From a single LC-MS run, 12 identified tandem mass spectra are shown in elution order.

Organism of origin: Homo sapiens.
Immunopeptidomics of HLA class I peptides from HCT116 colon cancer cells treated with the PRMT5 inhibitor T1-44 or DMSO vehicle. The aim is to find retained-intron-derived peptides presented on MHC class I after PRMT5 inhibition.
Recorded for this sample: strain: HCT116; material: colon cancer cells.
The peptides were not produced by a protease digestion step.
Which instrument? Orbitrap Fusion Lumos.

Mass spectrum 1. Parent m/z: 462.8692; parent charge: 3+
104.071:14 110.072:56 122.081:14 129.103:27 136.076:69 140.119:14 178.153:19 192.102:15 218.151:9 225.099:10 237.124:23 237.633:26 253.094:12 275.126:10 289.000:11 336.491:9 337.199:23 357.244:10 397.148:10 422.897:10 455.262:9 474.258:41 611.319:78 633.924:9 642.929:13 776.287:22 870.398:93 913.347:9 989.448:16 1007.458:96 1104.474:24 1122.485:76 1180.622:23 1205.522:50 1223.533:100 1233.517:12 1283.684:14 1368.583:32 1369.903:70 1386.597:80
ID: YTDHGSDHHYR-(amid) - 99%
Mass error: -0.2 ppm
Marked peaks: Imm-H at 110.072, Imm-Y at 136.076, DH-CO internal at 225.099, a2 at 237.124, y3^2 at 237.633, DH internal at 253.094, HH internal at 275.126, y8^3 at 336.491, y2 at 337.199, DHGS internal at 397.148, y3 at 474.258, y4 at 611.319, b7 at 776.287, y7 at 870.398, b8 at 913.347, y8-H2O at 989.448, y8 at 1007.458, y9-H2O at 1104.474, y9 at 1122.485, y10-H2O at 1205.522, y10 at 1223.533, precursor at 1386.597

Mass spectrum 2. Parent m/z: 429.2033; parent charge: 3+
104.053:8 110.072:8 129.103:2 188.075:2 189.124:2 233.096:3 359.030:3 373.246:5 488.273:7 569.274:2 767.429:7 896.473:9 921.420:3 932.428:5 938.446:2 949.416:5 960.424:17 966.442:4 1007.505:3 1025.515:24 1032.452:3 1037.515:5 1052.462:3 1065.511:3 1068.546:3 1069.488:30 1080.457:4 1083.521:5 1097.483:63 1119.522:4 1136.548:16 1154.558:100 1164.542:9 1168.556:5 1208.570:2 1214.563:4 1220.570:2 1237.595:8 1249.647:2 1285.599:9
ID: MEEERREHVA - 99%
Mass error: -0.0 ppm
Marked peaks: Imm-M at 104.053, Imm-H at 110.072, y2 at 189.124, a2 at 233.096, y9-NH3^2 at 569.274, y6 at 767.429, y7 at 896.473, a7 at 932.428, b7 at 960.424, y8-H2O at 1007.505, y8 at 1025.515, a8 at 1069.488, b8-NH3 at 1080.457, b8 at 1097.483, y9-H2O at 1136.548, y9 at 1154.558, precursor at 1285.599

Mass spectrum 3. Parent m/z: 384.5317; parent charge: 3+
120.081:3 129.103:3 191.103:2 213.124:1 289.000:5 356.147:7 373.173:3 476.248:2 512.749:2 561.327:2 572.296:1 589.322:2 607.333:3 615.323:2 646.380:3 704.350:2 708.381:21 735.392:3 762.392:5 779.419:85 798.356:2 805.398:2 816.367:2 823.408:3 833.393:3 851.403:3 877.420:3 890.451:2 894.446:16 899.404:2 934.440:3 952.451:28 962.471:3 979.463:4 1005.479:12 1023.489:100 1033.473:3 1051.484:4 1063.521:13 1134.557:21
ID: KEDFRRETA - 99%
Mass error: +0.2 ppm
Marked peaks: Imm-F at 120.081, y2 at 191.103, b3-NH3 at 356.147, b3 at 373.173, y4 at 476.248, FRRE internal at 589.322, y5-NH3 at 615.323, y6-NH3 at 762.392, y6 at 779.419, y7-NH3 at 877.420, y7 at 894.446, y8-H2O at 1005.479, y8 at 1023.489

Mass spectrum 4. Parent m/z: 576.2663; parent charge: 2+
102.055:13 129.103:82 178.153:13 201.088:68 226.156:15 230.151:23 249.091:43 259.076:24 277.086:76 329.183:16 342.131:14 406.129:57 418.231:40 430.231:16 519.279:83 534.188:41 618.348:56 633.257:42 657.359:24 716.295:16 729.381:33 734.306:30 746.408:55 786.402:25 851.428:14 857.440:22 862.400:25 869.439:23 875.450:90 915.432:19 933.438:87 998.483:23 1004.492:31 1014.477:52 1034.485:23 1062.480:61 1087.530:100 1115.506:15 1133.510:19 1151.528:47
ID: M(ox)EEQVTKAEA - 99%
Mass error: +0.4 ppm
Marked peaks: Imm-E at 102.055, y2-H2O at 201.088, TK internal at 230.151, a2 at 249.091, b2-H2O at 259.076, b2 at 277.086, QVT internal at 329.183, b3-CH4SO at 342.131, b3 at 406.129, y4 at 418.231, TKAE internal at 430.231, y5 at 519.279, b4 at 534.188, y6 at 618.348, b5 at 633.257, b6-H2O at 716.295, y7-NH3 at 729.381, b6 at 734.306, y7 at 746.408, y8-H2O at 857.440, b7 at 862.400, b8-CH4SO at 869.439, y8 at 875.450, b8-H2O at 915.432, b8 at 933.438, b9-CH4SO at 998.483, y9 at 1004.492, a9 at 1034.485, b9 at 1062.480, precursor at 1151.528

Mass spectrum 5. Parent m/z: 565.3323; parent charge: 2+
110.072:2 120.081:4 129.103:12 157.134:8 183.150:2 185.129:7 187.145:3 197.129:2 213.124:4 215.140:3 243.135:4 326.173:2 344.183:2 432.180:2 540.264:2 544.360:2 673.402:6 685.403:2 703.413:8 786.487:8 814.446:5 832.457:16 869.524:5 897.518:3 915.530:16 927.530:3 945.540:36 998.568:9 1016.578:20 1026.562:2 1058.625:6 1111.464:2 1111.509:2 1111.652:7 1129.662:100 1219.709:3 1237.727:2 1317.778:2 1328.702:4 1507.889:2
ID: LTELEQLRK - 99%
Mass error: -0.2 ppm
Marked peaks: y1-H2O at 129.103, a2 at 187.145, b2-H2O at 197.129, b2 at 215.140, b3-H2O at 326.173, b3 at 344.183, y4 at 544.360, y5 at 673.402, y6 at 786.487, y7-H2O at 897.518, y7 at 915.530, y8-H2O at 998.568, y8 at 1016.578, precursor at 1129.662

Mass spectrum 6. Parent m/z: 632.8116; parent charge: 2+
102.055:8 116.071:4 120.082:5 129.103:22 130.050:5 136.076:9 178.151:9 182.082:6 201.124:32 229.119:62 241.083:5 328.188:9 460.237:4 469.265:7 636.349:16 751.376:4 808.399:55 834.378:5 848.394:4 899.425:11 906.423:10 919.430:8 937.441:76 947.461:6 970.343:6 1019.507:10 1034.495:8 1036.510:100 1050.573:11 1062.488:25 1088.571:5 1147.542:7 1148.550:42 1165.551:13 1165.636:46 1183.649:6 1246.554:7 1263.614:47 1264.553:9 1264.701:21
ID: VEVEGDNRYIA - 99%
Mass error: -0.7 ppm
Marked peaks: Imm-E at 102.055, Imm-Y at 136.076, a2 at 201.124, b2 at 229.119, b3 at 328.188, y5 at 636.349, y6 at 751.376, y7 at 808.399, b8 at 899.425, y8-H2O at 919.430, y8 at 937.441, a9 at 1034.495, y9 at 1036.510, b9 at 1062.488, y10-H2O at 1147.542, y10 at 1165.551

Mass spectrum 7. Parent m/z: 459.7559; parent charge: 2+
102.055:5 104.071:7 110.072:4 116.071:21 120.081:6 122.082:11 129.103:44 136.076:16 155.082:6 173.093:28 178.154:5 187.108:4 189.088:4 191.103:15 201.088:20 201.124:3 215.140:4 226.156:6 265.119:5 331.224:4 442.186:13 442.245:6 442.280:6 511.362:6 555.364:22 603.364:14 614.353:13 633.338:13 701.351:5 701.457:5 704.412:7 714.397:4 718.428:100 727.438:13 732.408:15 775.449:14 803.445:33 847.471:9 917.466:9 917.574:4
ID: AEYLRVAP - 99%
Mass error: +0.2 ppm
Marked peaks: Imm-E at 102.055, y1 at 116.071, Imm-Y at 136.076, a2 at 173.093, y2 at 187.108, b2 at 201.088, y4 at 442.280, y5 at 555.364, b5 at 633.338, a6 at 704.412, b6-H2O at 714.397, y6 at 718.428, b6 at 732.408, a7 at 775.449, b7 at 803.445, y7 at 847.471

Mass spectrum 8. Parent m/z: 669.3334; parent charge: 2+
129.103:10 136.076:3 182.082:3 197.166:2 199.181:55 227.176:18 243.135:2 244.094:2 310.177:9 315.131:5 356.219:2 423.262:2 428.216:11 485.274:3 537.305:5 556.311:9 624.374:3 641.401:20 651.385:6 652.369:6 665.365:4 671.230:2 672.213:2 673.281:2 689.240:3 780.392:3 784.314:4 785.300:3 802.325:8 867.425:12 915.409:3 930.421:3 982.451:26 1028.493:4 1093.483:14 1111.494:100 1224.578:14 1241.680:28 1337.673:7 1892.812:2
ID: LIEDSDQNLKY - 99%
Mass error: +0.9 ppm
Marked peaks: Imm-Y at 136.076, y1 at 182.082, a2 at 199.181, b2 at 227.176, IE internal at 243.135, DQ internal at 244.094, y2 at 310.177, b3 at 356.219, y3 at 423.262, y4 at 537.305, y5 at 665.365, y6 at 780.392, y7 at 867.425, b8 at 915.409, y8 at 982.451, b9 at 1028.493, y9-H2O at 1093.483, y9 at 1111.494, y10 at 1224.578

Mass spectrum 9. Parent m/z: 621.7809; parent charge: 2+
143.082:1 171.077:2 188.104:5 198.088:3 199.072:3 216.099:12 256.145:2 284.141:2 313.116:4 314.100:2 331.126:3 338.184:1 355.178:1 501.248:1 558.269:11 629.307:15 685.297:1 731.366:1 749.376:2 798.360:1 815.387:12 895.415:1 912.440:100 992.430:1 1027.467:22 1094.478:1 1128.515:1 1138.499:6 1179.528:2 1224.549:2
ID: NTDPWAGYRY - 99%
Mass error: +0.6 ppm
Marked peaks: a2 at 188.104, b2-H2O at 198.088, b2-NH3 at 199.072, b2 at 216.099, PW-CO internal at 256.145, PW internal at 284.141, b3-H2O at 313.116, b3-NH3 at 314.100, b3 at 331.126, y2 at 338.184, PWA internal at 355.178, y3 at 501.248, y4 at 558.269, y5 at 629.307, b6 at 685.297, PWAGYR internal at 731.366, y6-NH3 at 798.360, y6 at 815.387, y7-NH3 at 895.415, y7 at 912.440, y8 at 1027.467, y9 at 1128.515

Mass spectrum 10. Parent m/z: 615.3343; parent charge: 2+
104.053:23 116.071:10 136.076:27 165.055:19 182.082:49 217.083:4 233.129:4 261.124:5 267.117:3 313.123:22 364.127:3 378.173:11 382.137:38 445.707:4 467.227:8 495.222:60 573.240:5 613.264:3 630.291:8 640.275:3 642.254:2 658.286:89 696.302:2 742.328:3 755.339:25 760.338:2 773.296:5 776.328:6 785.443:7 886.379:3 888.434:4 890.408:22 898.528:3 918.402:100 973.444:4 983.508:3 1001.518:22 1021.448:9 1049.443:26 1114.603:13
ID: SEIDESVKLIP - 90%
Mass error: -0.8 ppm
Marked peaks: y1 at 116.071, b2 at 217.083, b7-H2O at 742.328, b7 at 760.338, b8 at 888.434, b9-H2O at 983.508, b9 at 1001.518, b10 at 1114.603
Probably co-isolated: DEHIYPYMY [z=2] - y1 at 182.082, y2 at 313.123, b3 at 382.137, b4 at 495.222, y4 at 573.240, b5 at 658.286, b6 at 755.339, b7 at 918.402, b8 at 1049.443

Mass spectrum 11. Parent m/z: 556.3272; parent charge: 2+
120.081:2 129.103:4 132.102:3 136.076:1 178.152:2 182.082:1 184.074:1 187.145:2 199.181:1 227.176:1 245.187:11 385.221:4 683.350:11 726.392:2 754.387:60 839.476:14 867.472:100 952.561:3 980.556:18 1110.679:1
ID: RLDPSGGALLL - 99%
Mass error: +0.1 ppm
Marked peaks: y1 at 132.102, y2-H2O at 227.176, y2 at 245.187, b3 at 385.221, b7 at 683.350, a8 at 726.392, b8 at 754.387, a9 at 839.476, b9 at 867.472, a10 at 952.561, b10 at 980.556

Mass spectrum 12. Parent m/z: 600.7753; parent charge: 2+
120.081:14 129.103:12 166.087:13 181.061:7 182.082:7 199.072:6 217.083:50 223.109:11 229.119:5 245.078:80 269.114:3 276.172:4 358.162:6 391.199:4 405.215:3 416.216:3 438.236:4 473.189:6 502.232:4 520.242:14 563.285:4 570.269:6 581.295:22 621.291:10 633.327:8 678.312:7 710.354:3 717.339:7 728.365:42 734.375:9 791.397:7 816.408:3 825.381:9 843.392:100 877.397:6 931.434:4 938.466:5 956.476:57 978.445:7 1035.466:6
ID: DEIDFKETGF - 99%
Mass error: +1.2 ppm
Marked peaks: Imm-F at 120.081, y1 at 166.087, a2 at 217.083, y2 at 223.109, ID internal at 229.119, b2 at 245.078, FK internal at 276.172, b3 at 358.162, DFK internal at 391.199, FKE internal at 405.215, KETG internal at 416.216, b4 at 473.189, DFKE internal at 520.242, y5-H2O at 563.285, y5 at 581.295, y6-H2O at 710.354, y6 at 728.365, y7-H2O at 825.381, y7 at 843.392, b7 at 877.397, y8-H2O at 938.466, y8 at 956.476, b8 at 978.445, b9 at 1035.466